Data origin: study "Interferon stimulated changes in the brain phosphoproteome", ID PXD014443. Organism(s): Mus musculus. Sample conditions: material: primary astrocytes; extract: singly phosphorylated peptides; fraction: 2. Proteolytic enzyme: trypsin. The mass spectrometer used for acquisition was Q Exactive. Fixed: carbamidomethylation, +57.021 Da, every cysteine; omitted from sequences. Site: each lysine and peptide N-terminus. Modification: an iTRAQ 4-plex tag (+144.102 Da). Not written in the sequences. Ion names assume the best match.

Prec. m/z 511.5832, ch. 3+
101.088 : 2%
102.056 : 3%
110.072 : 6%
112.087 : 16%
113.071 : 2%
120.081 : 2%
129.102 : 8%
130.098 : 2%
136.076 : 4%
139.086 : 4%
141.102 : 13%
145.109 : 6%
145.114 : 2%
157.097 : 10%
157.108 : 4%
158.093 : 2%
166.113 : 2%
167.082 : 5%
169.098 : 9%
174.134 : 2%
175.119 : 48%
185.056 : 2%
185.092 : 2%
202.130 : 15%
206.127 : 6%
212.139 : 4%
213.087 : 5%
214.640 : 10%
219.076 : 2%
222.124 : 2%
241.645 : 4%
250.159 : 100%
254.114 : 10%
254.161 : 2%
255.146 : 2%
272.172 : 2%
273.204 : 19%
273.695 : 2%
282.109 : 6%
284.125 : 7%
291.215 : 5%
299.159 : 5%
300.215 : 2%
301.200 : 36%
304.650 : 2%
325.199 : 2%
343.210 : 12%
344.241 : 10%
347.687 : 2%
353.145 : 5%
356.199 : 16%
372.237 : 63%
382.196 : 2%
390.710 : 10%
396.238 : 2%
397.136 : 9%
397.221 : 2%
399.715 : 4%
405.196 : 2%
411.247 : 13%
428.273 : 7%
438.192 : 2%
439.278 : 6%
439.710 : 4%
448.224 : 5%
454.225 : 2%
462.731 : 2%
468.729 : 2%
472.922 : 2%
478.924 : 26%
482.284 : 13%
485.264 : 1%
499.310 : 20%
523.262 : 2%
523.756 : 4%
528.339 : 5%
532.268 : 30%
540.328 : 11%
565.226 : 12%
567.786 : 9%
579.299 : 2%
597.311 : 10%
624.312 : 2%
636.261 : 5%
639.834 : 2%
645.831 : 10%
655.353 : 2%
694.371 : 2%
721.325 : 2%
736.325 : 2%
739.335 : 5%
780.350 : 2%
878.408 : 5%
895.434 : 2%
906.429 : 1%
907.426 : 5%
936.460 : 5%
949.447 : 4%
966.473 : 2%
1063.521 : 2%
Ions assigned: 175.12: y1 +R; 166.11: y2^2 +R; 428.27: y3 +P; 214.64: y3^2; 499.31: y4 +A; 250.16: y4^2; 356.20: y6^2 +PD; 202.13: b1 +G; 301.20: b2 +V; 372.24: b3 +A; 540.33: b5 +PA; 655.35: b6 +D; 157.11: y1-18; 158.09: y1-17; 411.25: y3-17; 206.13: y3-17^2; 482.28: y4-17; 241.65: y4-17^2; 597.31: y5-17; 299.16: y5-17^2; 347.69: y6-17^2; 390.71: y7-98^2; 895.43: y8-98; 448.22: y8-98^2; 966.47: y9-98; 1063.52: y10-98; 532.27: y10-98^2; 567.79: y11-98^2; 936.46: b9-98; 174.13: a1; 273.20: a2; 344.24: a3; 478.92: parent-98^3; 141.10: internal-AP-28; 169.10: internal-AP; 185.09: internal-PD-28; 213.09: internal-PD; 254.16: internal-PR; 284.13: internal-PAD; 325.20: internal-APR; 112.09: imm R-17; 145.11: whole tag
Leading candidate: GVAPADS[Phospho]PDAPRR
Certainty: 99%
Close rivals: none close
Theoretical neutral mass: 1531.7266 Da
Intensity explained: 72%
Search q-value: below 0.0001
Source protein: Ankyrin repeat and IBR domain-containing protein 1 (Ankib1, Q6ZPS6)
Residues: 732-744
Species: Mus musculus